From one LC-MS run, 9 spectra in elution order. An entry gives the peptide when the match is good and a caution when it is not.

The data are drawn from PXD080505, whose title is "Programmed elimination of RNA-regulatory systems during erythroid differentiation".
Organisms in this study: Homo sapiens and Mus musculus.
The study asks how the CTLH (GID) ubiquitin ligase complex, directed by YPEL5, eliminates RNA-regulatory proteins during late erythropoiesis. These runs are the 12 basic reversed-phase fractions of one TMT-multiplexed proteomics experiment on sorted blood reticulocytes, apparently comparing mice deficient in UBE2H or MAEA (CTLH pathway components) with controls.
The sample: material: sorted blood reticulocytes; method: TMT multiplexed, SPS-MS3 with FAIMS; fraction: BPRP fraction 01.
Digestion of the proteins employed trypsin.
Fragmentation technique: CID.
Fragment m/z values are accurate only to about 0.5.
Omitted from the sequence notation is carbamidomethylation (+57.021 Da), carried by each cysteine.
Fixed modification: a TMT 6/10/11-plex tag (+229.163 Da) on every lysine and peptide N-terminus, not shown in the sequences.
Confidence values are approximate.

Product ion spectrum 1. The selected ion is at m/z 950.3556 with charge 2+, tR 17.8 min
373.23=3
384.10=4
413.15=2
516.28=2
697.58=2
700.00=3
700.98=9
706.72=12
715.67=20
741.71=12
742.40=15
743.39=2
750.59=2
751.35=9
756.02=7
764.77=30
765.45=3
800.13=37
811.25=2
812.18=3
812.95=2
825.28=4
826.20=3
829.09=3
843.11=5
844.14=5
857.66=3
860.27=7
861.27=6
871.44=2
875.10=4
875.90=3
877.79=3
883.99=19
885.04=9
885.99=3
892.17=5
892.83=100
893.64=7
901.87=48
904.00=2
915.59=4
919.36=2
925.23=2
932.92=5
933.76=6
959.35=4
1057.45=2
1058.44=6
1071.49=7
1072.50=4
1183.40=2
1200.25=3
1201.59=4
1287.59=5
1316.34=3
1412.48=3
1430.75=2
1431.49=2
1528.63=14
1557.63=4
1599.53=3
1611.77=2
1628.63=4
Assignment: unassigned

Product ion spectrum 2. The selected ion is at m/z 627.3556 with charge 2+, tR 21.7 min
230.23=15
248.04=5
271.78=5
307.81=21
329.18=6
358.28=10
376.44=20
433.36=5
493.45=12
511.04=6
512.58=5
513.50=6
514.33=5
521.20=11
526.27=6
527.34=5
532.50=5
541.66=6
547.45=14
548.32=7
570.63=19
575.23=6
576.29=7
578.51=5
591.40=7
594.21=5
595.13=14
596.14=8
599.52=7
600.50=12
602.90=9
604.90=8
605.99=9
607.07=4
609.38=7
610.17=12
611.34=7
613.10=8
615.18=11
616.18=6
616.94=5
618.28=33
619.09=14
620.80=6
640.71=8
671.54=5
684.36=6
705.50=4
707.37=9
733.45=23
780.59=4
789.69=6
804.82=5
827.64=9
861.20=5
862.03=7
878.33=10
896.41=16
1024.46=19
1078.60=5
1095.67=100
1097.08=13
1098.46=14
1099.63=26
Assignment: none found

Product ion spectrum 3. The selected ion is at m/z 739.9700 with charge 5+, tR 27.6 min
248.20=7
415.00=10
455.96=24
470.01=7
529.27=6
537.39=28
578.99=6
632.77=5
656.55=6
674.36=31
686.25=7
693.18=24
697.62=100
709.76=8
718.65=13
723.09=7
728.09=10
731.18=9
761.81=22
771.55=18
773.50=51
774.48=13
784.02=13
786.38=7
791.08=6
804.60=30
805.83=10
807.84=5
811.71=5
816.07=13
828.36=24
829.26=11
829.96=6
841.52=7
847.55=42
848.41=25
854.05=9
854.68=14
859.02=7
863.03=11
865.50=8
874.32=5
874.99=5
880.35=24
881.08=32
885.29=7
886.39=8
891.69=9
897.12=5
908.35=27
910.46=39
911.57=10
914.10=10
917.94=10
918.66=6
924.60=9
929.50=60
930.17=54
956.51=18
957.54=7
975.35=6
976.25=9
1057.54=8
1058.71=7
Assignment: not identified

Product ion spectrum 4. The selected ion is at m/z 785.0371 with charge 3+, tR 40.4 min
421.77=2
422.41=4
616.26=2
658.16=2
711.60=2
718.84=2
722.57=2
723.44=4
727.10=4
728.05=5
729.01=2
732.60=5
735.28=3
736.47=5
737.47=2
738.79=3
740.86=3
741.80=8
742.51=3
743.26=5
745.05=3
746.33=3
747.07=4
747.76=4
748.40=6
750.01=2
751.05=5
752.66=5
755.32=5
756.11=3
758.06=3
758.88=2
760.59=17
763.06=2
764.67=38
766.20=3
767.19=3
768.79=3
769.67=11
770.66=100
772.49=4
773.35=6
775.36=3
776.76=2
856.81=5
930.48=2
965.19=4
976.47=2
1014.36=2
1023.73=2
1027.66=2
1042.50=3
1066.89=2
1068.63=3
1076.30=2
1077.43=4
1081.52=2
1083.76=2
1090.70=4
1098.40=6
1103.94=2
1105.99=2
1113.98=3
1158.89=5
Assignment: no confident match

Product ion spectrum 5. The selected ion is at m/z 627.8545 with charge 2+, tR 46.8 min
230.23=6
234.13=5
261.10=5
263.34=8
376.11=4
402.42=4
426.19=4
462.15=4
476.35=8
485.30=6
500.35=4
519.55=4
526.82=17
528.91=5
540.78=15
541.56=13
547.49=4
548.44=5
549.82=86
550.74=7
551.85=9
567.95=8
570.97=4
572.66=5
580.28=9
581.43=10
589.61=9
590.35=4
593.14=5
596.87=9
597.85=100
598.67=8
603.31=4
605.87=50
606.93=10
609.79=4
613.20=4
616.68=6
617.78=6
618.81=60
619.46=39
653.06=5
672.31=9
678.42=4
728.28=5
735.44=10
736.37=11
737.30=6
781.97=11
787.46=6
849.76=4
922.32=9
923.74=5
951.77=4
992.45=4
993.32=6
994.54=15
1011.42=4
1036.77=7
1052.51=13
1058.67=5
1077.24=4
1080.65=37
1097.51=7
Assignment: unidentified

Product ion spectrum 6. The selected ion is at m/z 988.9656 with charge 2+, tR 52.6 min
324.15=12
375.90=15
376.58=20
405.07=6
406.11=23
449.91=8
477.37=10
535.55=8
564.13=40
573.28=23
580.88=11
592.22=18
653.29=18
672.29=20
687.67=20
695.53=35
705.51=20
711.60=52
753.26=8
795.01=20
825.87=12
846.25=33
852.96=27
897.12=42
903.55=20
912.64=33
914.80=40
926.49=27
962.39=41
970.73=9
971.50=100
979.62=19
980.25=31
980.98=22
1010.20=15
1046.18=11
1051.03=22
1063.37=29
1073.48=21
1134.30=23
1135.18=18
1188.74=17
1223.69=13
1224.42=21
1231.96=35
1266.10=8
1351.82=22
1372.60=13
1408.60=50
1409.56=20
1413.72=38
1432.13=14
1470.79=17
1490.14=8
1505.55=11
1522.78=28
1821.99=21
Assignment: unidentified

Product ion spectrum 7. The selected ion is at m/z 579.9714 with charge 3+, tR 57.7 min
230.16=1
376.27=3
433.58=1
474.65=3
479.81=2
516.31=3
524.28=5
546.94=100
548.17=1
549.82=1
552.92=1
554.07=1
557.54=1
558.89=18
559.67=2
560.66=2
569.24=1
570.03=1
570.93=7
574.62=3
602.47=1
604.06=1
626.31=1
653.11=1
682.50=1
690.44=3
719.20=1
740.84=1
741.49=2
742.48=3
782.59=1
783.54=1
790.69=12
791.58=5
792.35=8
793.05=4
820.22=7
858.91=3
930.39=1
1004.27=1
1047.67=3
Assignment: no peptide assigned

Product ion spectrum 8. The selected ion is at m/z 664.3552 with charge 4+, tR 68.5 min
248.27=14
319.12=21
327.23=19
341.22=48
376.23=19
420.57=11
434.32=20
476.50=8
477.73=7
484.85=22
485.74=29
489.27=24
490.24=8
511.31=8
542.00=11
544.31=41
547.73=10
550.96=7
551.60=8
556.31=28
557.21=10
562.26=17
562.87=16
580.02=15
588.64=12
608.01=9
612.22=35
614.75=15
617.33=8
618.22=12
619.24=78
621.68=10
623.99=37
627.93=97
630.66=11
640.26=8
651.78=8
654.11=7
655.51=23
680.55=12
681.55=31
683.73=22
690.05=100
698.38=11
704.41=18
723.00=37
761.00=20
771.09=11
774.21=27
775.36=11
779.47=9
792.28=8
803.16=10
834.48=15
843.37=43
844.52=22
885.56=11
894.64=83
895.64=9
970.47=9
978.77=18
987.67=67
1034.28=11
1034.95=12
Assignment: unknown

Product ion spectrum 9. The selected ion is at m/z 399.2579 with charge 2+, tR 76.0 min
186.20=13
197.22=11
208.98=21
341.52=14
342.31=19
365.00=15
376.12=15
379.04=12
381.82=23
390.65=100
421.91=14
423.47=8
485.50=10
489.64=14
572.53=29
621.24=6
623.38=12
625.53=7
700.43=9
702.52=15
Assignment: unknown